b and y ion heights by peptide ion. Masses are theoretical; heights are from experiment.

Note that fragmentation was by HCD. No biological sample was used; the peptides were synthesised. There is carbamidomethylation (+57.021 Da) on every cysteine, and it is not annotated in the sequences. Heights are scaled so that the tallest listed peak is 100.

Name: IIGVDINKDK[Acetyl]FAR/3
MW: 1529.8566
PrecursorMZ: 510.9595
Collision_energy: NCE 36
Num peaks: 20
175.119 20 y1
227.175 20 b2
246.156 10 y2
284.197 9 b3
393.224 16 y3
403.730 16 y6^2
460.751 30 y7^2
498.292 1 b5
517.293 19 y8^2
563.330 56 y4
574.807 40 y9^2
624.341 11 y10^2
652.852 79 y11^2
678.357 78 y5
709.394 17 y12^2
806.452 52 y6
920.495 100 y7
1033.579 20 y8
1148.606 35 y9
1304.696 1 y11

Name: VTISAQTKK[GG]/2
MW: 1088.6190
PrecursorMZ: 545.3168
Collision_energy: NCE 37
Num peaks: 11
201.123 53 b2
261.156 25 y1
389.251 46 y2
401.239 2 b4
472.277 4 b5
490.298 49 y3
618.357 16 y4
689.394 34 y5
776.426 100 y6
889.510 31 y7
990.558 11 y8

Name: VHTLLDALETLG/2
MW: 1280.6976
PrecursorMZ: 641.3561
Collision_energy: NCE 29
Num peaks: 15
189.123 55 y2
237.135 18 b2
290.171 19 y3
338.182 7 b3
340.192 24 b6^2
375.711 14 b7^2
432.253 29 b8^2
496.774 36 b9^2
547.298 19 b10^2
564.350 17 b5
679.377 20 b6
750.414 100 b7
863.499 84 b8
992.541 74 b9
1093.589 52 b10

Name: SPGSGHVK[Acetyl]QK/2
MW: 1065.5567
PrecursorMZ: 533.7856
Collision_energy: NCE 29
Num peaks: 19
147.113 24 y1
185.092 25 b2
242.114 14 b3
275.171 14 y2
369.716 5 y6^2
413.233 7 y7^2
441.743 69 y8^2
445.277 30 y3
460.733 4 b9^2
490.270 100 y9^2
523.226 5 b6
544.345 16 y4
622.294 8 b7
681.404 15 y5
738.426 28 y6
792.400 18 b8
825.458 24 y7
882.479 58 y8
920.458 6 b9

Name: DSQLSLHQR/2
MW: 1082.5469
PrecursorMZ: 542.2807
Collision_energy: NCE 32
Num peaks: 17
175.119 11 y1
203.066 10 b2
303.178 21 y2
320.680 4 y5^2
331.125 22 b3
377.222 7 y6^2
440.236 34 y3
441.251 10 y7^2
444.209 7 b4
484.767 14 y8^2
531.241 3 b5
553.320 23 y4
640.353 100 y5
753.437 57 y6
781.384 3 b7
881.495 8 y7
909.442 2 b8

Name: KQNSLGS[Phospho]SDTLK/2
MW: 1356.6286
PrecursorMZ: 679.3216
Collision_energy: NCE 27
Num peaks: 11
147.113 100 y1
257.161 19 b2
260.197 32 y2
361.245 55 y3
476.271 25 y4
571.320 51 b5
787.323 45 y7
987.439 30 y9
997.399 33 b9
1101.482 59 y10
1211.530 26 b11

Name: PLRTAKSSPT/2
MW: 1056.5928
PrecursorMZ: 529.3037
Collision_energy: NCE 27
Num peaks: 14
211.144 3 b2
217.118 100 y2
304.150 15 y3
334.216 2 b6^2
367.245 3 b3
391.182 2 y4
421.248 18 b8^2
469.775 29 b9^2
519.277 3 y5
539.330 5 b5
667.425 21 b6
691.362 3 y7
754.457 11 b7
841.489 59 b8

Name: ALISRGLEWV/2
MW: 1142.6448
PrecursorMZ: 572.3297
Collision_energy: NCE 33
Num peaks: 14
118.086 11 y1
185.128 16 b2
298.213 2 b3
304.166 15 y2
513.790 3 b9^2
541.346 4 b5
598.367 3 b6
711.451 11 b7
759.415 3 y6
840.494 100 b8
846.447 30 y7
959.531 45 y8
1026.573 15 b9
1072.615 1 y9

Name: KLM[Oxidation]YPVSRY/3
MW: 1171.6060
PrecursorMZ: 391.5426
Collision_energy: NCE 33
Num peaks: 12
182.081 17 y1
195.114 4 b3^2
242.186 3 b2
262.645 3 y4^2
311.171 7 y5^2
338.182 10 y2
389.222 24 b3
425.214 100 y3
524.283 76 y4
552.285 51 b4
621.336 37 y5
649.338 1 b5